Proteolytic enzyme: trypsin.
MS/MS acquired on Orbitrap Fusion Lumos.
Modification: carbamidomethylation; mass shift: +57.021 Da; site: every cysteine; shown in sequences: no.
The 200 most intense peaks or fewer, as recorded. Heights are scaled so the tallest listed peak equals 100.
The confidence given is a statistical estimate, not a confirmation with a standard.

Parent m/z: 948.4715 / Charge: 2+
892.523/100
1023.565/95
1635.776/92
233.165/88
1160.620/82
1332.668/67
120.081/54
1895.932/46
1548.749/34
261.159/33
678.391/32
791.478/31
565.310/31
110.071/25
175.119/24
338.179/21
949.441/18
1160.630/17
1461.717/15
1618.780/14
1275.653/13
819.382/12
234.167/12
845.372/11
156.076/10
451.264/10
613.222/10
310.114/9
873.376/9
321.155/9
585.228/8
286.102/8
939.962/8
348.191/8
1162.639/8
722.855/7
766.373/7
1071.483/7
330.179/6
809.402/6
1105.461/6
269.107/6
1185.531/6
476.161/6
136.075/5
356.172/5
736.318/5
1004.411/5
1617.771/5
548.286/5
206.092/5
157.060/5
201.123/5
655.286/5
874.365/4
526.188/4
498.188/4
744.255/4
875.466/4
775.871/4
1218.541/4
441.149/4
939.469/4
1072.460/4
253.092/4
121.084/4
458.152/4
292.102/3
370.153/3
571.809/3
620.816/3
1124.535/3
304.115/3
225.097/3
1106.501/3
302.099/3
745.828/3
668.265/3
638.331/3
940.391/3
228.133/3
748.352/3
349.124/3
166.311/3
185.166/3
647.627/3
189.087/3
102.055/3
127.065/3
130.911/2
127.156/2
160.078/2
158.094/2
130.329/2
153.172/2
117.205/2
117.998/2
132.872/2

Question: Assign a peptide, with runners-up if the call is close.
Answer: FISSEGDHMTLLNIYR
Reliability: 0.99
Next best: none

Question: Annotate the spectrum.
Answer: 175.119 is y1; 338.179 is y2; 451.264 is y3; 565.310 is y4; 678.391 is y5; 791.478 is y6; 892.523 is y7; 1023.565 is y8; 1160.620 is y9; 1275.653 is y10; 638.331 is y10^2+; 1332.668 is y11; 1461.717 is y12; 1548.749 is y13; 1635.776 is y14; 261.159 is b2; 348.191 is b3; 736.318 is b7; 873.376 is b8; 1004.411 is b9; 1105.461 is b10; 1218.541 is b11; 158.094 is y1-17; 321.155 is y2-17; 548.286 is y4-17; 571.809 is y9-18^2+; 722.855 is y12-17^2+; 766.373 is y13-17^2+; 1617.771 is y14-18; 330.179 is b3-18; 233.165 is a2; 845.372 is a8; 939.469 is prec-18^2+; 939.962 is prec-17^2+; 1895.932 is prec; 201.123 is int(IS); 225.097 is int(DH-28); 228.133 is int(LN); 253.092 is int(DH); 269.107 is int(HM); 286.102 is int(SSE-18); 302.099 is int(EGD); 304.115 is int(SSE); 310.114 is int(GDH); 370.153 is int(HMT); 102.055 is imm E; 110.071 is imm H; 120.081 is imm F; 136.075 is imm Y; 121.084 is imm F isotope; 234.167 is a2 isotope

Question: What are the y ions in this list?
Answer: y1, y2, y3, y4, y5, y6, y7, y8, y9, y10, y11, y12, y13 and y14.

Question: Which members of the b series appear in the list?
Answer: b2, b3, b7, b8, b9, b10 and b11.

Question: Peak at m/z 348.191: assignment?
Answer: m/z 348.191 is assigned as b3, that is, the first 3 residues (FIS), charge 1+.

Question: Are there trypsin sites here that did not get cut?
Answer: Missed cleavages: none.